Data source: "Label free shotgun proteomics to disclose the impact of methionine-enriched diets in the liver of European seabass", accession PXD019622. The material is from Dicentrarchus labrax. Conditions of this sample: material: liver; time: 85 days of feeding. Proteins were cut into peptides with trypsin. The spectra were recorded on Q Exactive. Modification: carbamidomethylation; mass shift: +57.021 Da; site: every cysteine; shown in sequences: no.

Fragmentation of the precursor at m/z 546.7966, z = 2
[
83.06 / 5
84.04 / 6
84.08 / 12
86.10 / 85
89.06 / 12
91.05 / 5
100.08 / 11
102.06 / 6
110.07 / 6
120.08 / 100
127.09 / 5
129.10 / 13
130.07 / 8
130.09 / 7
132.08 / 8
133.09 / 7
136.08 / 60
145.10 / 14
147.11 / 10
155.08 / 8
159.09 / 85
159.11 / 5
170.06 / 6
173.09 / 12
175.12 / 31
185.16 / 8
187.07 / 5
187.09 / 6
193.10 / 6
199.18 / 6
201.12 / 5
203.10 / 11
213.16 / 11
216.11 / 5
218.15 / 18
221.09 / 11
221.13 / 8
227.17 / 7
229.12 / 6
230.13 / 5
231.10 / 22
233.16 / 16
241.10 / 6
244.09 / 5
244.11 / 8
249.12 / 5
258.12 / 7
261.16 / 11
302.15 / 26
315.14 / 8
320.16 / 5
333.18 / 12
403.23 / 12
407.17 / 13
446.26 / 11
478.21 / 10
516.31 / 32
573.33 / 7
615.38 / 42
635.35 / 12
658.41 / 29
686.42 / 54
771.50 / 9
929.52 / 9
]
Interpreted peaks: 86.10 -> immonium L/I | 136.08 -> immonium Y | 159.09 -> immonium W | 175.12 -> y1 | 185.16 -> int(VL-CO) | 193.10 -> a2 | 199.18 -> int(LL-CO) | 201.12 -> int(LD-CO) | 213.16 -> int(VL) | 216.11 -> int(GW-CO) | 221.09 -> b2 | 227.17 -> int(LL) | 229.12 -> int(LD) | 230.13 -> int(WA-CO) | 244.11 -> int(GW) | 258.12 -> int(WA) | 315.14 -> int(GWA) | 403.23 -> y3 | 407.17 -> b3 | 478.21 -> b4 | 516.31 -> y4 | 615.38 -> y5 | 686.42 -> y6 | 929.52 -> y8
ID: YGWAVLLDR, probability 0.99
Modified residues: none
Molecular formula: C52H77N13O13
Monoisotopic mass: 1091.5764 Da
Mass error: +2.1 ppm
Bond coverage: 7 of 8
Species: Dicentrarchus labrax
Measured neutral mass: 1091.579 Da
Stretches of unproven order: L7-D8